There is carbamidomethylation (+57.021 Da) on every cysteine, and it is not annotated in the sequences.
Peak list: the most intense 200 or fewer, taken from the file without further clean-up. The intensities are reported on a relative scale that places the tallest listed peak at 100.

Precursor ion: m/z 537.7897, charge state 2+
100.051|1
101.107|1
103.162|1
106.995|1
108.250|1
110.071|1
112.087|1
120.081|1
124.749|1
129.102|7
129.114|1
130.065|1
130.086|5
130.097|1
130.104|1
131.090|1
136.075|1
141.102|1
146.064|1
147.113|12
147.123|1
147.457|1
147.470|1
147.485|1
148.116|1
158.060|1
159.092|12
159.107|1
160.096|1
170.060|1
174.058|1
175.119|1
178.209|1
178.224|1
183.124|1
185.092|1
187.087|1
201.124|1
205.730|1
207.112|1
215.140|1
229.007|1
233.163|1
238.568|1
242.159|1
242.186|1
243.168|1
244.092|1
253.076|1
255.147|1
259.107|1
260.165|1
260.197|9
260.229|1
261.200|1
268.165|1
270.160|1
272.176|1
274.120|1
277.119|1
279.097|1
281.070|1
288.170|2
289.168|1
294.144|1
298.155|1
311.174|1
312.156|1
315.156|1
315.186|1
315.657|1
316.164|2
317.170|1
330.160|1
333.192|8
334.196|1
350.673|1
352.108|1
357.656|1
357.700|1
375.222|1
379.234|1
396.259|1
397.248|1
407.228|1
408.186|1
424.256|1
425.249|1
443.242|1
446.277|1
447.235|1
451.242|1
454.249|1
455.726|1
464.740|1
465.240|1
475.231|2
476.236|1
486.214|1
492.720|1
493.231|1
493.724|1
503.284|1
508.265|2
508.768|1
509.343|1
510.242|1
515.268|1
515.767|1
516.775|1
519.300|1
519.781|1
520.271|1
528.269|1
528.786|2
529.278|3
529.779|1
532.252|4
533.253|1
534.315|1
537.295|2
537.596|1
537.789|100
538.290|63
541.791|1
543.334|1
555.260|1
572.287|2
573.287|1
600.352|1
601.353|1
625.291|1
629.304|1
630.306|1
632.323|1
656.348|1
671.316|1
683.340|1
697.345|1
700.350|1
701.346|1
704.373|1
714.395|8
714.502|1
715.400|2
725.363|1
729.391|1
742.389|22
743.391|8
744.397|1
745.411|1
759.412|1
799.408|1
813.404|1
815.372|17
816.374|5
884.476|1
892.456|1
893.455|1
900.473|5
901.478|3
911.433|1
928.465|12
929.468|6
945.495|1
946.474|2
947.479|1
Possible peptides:
1. [+26.0157]-RYEGPLWK, medium, 80%
Observed mass: 1073.565 Da
Peaks accounted for:
- y1, 147.113
- y2, 333.192
- y3, 446.277
- y4, 543.334
- y5, 600.352
- y6, 729.391
- y7, 892.456
- b1, 183.124
- b3, 475.231
- b4, 532.252
- b5, 629.304
- b5++, 315.156
- b6, 742.389
- b7, 928.465
- b7++, 464.740
- y1-H2O, 129.102
- y1-NH3, 130.086
- y2-NH3, 316.164
- b6-NH3, 725.363
- b7-NH3, 911.433
- a3, 447.235
- a6, 714.395
- a7, 900.473
- parent-H2O++, 528.786
- parent-NH3++, 529.278
- parent++, 537.789
- GPL internal, 268.165
- imm(K), 101.107
- imm(R-NH3), 112.087
- imm(R), 129.114
- imm(Y), 136.075
- imm(W), 159.092
- y1-NH3 M+1, 131.090
- imm(W) M+1, 160.096
- b5++ M+1, 315.657
- y2-NH3 M+1, 317.170
- y2 M+1, 334.196
- b7++ M+1, 465.240
- b3 M+1, 476.236
- parent-NH3++ M+1, 529.779
- b4 M+1, 533.253
- parent++ M+1, 538.290
- y5 M+1, 601.353
- b5 M+1, 630.306
- a6 M+1, 715.400
- b6 M+1, 743.391
- b6 M+2, 744.397
- y7 M+1, 893.455
- a7 M+1, 901.478
- b7 M+1, 929.468

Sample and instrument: Experimental condition: run type: standard; material: synthetic tryptic peptide pool. Instrument: Orbitrap Fusion ETD, HCD. The sample consists of synthetic peptides.